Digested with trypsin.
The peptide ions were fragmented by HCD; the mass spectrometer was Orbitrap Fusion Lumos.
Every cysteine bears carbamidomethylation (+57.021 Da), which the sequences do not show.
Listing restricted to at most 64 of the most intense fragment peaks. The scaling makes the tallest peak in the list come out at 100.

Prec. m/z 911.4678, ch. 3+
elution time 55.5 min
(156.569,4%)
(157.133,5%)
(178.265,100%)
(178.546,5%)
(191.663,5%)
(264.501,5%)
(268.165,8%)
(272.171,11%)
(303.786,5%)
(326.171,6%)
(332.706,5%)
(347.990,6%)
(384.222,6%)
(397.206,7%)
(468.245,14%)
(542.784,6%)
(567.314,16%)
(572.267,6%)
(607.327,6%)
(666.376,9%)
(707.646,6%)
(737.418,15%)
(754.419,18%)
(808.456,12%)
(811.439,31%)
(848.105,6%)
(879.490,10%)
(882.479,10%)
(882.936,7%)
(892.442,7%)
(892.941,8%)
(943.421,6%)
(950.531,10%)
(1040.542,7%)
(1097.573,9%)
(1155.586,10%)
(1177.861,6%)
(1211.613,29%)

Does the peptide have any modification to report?
No, none.

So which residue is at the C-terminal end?
Arginine, i.e. R.

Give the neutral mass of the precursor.
By the relation M = (m/z − 1.00728) × 3, M is 2731.382 Da.

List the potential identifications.
PVEAAVVAAAAPSSGSGVGGGGTAGPGTGGLPR
Estimated confidence: 99%

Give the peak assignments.
  272.171 y2
  754.419 y8
  811.439 y9
  882.479 y10
  1040.542 y12
  1097.573 y13
  1211.613 y15
  326.171 b3
  397.206 b4
  468.245 b5
  567.314 b6
  666.376 b7
  737.418 b8
  808.456 b9
  879.490 b10
  950.531 b11
  882.936 y22-H2O 2+
  268.165 internal-GLP

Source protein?
Mitochondrial import receptor subunit TOM70 (A0A096MTQ6, Papio anubis), residues 6 to 38.

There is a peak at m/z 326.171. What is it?
That peak, m/z 326.171, is b3: the first 3 residues (PVE), charge 1+.

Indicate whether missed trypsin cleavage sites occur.
None.

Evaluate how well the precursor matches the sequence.
The theoretical value, m/z 911.4702, yields a relative error of -2.7 ppm.